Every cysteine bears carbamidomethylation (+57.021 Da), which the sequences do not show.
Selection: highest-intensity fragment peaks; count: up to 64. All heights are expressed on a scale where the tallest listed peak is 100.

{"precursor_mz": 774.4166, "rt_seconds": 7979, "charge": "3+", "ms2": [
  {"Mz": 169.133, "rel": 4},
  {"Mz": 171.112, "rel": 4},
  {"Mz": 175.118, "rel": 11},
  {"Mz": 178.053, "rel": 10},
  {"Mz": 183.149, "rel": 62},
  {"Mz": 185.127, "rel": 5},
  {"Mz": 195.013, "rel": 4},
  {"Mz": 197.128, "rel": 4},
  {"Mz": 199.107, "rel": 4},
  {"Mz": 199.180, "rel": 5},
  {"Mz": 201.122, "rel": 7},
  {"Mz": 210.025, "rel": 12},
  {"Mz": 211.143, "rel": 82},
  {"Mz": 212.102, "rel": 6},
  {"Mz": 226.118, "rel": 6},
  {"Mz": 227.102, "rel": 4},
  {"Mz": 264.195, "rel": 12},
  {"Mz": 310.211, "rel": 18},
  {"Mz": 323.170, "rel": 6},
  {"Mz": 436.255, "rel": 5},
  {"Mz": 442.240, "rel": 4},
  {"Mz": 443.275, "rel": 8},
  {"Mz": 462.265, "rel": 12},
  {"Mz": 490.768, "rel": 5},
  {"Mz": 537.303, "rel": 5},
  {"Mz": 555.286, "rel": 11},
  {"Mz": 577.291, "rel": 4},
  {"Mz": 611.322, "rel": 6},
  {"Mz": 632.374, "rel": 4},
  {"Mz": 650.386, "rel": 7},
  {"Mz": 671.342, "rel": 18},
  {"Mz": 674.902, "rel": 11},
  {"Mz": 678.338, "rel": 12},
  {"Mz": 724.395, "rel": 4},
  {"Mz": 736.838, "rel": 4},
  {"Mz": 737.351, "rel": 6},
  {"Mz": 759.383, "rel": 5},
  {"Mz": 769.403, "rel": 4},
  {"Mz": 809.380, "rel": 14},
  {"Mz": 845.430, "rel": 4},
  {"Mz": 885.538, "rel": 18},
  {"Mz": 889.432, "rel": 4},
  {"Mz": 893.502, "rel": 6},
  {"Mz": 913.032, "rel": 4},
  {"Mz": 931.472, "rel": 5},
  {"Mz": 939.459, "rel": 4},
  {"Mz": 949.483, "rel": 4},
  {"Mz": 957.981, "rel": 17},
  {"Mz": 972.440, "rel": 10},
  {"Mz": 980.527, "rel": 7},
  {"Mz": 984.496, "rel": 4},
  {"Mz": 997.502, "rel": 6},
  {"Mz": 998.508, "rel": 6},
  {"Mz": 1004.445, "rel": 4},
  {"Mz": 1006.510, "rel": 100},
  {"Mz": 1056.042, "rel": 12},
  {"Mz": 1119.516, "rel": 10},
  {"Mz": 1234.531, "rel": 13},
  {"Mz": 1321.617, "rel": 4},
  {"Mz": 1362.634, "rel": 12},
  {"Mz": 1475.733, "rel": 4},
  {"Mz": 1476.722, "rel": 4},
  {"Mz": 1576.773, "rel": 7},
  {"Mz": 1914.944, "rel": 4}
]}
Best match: PLVPPQLTIKDFYMTDSISR [high]
Precursor mass error: +6.1 ppm | Backbone bonds with an ion: 14 of 19 | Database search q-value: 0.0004 | Neutral mass: 2320.228 Da | Specificity: one end was not made by the enzyme
Assigned peaks: 175.118 = y1+, 462.265 = y4+, 577.291 = y5+, 678.338 = y6+, 809.380 = y7+, 972.440 = y8+, 1119.516 = y9+, 1234.531 = y10+, 1362.634 = y11+, 1576.773 = y13+, 845.430 = y14++, 1914.944 = y16+, 957.981 = y16++, 1006.510 = y17++, 671.342 = y17+++, 1056.042 = y18++, 211.143 = b2+, 310.211 = b3+, 632.374 = b6+, 997.502 = y17-H2O++, 183.149 = a2+, 169.133 = int(VP-CO), 197.128 = int(VP), 201.122 = int(SI), 226.118 = int(PQ), 323.170 = int(PPQ), 436.255 = int(PPQL), 537.303 = int(PPQLT), 650.386 = int(PPQLTI)

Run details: The study covers Homo sapiens and Mus musculus. Enzyme used for proteolysis: trypsin. Note that the instrument was Q Exactive.